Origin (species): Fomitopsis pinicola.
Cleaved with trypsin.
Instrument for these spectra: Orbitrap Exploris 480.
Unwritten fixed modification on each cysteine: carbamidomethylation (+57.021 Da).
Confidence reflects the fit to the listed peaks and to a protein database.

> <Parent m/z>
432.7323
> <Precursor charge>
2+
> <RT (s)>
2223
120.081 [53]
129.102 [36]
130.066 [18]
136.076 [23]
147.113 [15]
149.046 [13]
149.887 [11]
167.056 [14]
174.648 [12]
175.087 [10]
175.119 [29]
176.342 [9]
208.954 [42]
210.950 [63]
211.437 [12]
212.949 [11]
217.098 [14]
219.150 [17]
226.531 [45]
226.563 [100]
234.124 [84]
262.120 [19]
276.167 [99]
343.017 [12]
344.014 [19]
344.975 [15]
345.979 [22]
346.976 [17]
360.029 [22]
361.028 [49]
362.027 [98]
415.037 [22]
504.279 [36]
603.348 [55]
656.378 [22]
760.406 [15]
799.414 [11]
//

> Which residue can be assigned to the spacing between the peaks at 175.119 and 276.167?
They sit 101.048 apart, and that matches threonine (T) (residue mass 101.048).

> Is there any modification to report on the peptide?
No, there is none to report.

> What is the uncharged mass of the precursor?
863.450 Da = 2 × (m/z − 1.00728).

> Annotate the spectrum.
175.12: y1
276.17: y2
504.28: y4
603.35: y5
262.12: b2
234.12: a2
120.08: immonium F

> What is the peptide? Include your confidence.
NFVIDTR, probability 90%

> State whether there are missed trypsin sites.
It has none.

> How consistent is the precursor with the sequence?
Computed m/z 432.7323, giving -0.1 ppm error.

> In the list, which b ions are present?
b2.

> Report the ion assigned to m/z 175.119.
The peak at m/z 175.119 belongs to y1, i.e. the last residue (R), charge 1+.